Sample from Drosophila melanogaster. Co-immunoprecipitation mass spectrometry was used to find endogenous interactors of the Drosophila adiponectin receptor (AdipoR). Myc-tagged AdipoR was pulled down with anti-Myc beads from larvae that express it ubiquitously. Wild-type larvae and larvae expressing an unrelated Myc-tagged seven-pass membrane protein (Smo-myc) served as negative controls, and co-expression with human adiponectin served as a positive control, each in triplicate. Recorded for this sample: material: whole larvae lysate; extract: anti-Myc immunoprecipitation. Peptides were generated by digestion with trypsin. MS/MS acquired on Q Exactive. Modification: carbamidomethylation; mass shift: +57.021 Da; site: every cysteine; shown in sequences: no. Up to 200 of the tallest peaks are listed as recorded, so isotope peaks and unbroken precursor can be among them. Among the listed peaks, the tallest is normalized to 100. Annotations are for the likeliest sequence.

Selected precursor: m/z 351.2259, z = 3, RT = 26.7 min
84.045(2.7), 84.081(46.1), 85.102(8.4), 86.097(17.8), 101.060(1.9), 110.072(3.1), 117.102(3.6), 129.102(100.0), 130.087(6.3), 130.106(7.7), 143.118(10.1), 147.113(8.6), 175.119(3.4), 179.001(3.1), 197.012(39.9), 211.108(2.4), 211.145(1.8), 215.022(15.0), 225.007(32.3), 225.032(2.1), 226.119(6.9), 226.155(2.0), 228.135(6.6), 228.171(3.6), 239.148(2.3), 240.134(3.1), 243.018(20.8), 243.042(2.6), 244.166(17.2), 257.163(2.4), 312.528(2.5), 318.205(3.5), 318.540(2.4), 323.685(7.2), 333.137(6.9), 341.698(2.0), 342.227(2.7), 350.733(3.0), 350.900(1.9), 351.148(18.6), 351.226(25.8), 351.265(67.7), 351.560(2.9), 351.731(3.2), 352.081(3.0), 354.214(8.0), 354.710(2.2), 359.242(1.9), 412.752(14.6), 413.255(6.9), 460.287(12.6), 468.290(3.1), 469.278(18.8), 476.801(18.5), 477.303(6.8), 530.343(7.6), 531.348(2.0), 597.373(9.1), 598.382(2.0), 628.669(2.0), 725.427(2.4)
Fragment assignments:
y1 +K: 147.113
y2 +P: 244.166
y4 +PQ: 469.278
y5 +K: 597.373
y6 +Q: 725.427
y7++ +V: 412.752
y8++ +K: 476.801
y8+++: 318.205
b2 +VK: 228.171
y1-H2O: 129.102
y1-NH3: 130.087
y2-H2O: 226.155
y3-H2O: 354.214
y6-NH3++: 354.710
y8-NH3++: 468.290
b2-NH3: 211.145
precursor+++: 351.226
immonium Q-NH3: 84.045
immonium K-NH3: 84.081
y1-H2O iso1: 130.106
y8+++ iso1: 318.540
precursor+++ iso1: 351.560
y7++ iso1: 413.255
y8++ iso1: 477.303
y5 iso1: 598.382
Peptide: VKVQKPQPK, probability 99%
Elemental formula: C48H86N14O12
Precursor mass error: +0.9 ppm
Explained intensity: 49%
From protein: Ribosomal L1 domain-containing protein CG13096 (CG13096, Q9VLK2)
Location: 2-10
Species: Drosophila melanogaster
Measured neutral mass: 1050.656 Da
Order not fixed by the main ion series: P6-Q7